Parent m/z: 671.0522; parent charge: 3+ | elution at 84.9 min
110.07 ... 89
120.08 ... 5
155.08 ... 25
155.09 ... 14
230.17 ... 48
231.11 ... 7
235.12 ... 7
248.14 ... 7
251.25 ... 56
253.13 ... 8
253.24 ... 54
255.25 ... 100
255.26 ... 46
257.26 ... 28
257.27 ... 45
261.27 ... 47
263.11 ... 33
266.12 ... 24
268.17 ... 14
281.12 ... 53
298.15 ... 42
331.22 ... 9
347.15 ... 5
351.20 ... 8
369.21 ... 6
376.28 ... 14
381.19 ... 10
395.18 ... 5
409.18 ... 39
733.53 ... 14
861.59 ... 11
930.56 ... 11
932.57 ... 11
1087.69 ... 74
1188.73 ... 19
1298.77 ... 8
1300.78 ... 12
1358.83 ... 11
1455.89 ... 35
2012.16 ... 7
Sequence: [Acetyl]-THQFPGLTPEQK[TMT6plex]K[TMT6plex] (99%)
Molecular formula: C86[13C]8H149N21[15N]2O25; Monoisotopic mass: 2010.1304 Da; Mass error: +2.2 ppm; Explained intensity: 46%; Bonds covered: 9 of 12; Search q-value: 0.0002; Precursor neutral mass: 2010.135 Da; Residues the ladder does not order: T1-H2, G6-L7, P9-E10
Peak labels: [(110.07, "imm. H"), (120.08, "imm. F"), (230.17, "whole tag"), (253.13, "a(2)"), (263.11, "b(2)-H2O"), (268.17, "int PGL"), (281.12, "b(2)"), (369.21, "int PGLT"), (376.28, "y(1)"), (381.19, "a(3)"), (409.18, "b(3)"), (733.53, "y(2)"), (861.59, "y(3)"), (1087.69, "y(5)"), (1188.73, "y(6)"), (1358.83, "y(8)"), (1455.89, "y(9)")]

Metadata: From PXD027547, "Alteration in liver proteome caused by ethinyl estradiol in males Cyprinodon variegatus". Sample origin: Cyprinodon variegatus. Peptides were produced with trypsin as the protease. The mass spectrometer was LTQ Orbitrap Elite.